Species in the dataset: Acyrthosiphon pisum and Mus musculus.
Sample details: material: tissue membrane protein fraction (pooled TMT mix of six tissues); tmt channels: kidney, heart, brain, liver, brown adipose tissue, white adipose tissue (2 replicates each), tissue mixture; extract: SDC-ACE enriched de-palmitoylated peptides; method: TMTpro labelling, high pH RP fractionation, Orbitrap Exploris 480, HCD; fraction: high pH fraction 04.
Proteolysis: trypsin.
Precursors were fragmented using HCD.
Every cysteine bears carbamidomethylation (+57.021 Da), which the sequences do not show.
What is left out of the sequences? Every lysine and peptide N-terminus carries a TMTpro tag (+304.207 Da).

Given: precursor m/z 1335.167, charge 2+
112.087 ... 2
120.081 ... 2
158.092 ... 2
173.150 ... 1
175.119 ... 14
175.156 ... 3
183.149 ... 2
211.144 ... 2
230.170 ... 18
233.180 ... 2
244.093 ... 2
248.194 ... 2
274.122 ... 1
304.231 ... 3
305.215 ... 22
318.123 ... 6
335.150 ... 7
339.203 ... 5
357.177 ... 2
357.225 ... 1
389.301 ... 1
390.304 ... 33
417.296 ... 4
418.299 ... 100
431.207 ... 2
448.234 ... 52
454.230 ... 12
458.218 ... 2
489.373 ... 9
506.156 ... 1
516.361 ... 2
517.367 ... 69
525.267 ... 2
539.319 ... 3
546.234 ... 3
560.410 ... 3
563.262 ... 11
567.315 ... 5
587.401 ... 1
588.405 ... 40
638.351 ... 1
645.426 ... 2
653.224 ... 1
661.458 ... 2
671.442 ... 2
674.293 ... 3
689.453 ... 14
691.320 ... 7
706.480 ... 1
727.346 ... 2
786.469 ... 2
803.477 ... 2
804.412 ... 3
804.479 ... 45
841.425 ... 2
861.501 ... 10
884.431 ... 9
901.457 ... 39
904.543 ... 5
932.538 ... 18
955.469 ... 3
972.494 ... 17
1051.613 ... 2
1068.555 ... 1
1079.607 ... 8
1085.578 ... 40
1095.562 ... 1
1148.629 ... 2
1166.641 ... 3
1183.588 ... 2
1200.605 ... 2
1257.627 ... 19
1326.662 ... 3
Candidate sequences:
#1 LVATDGAFSMDGDIAPLQDICR, firm, 99%
Mods: only the fixed ones
Chemical formula: C108[13C]7H186N28[15N]2O38S2
Calculated monoisotopic mass: 2668.3161 Da
Explained intensity: 92%
Backbone bonds with an ion: 19 of 21
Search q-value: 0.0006
Protein match: 2-amino-3-ketobutyrate coenzyme A ligase, mitochondrial (Gcat, O88986)
Location: 195-216
Organism: Mus musculus
Residues the ladder does not order: M10-D11, P16-L17
Fragment matches: 418.30 [b1], 517.37 [b2], 448.23 [y3], 804.48 [b5], 1085.58 [y9], 588.41 [b3], 901.46 [y7], 390.30 [a1], 305.22 [intact tag], 1257.63 [y11], 932.54 [b7], 972.49 [y8], 689.45 [b4], 175.12 [y1], 454.23 [PLQD internal], 563.26 [y4], 861.50 [b6], 489.37 [a2], 884.43 [y7-17], 1079.61 [b8], 335.15 [y2], 691.32 [y5], 318.12 [y2-17], 904.54 [a7], 567.32 [PLQDI internal], 339.20 [PLQ internal], 1326.66 [precursor-17^2], 546.23 [y4-17], 1166.64 [b9], 560.41 [a3], 955.47 [y8-17], 674.29 [y5-17], 661.46 [a4], 357.18 [LQD internal], 1051.61 [a8], 786.47 [b5-18], 431.21 [y3-17], 183.15 [PL-28 internal], 120.08 [immonium F], 1200.61 [y10], 158.09 [y1-17], 211.14 [PL internal], 671.44 [b4-18], 244.09 [QD internal], 1148.63 [b9-18], 727.35 [PLQDIC internal], 1183.59 [y10-17], 112.09 [immonium R-17], 274.12 [IC internal], 1068.56 [y9-17]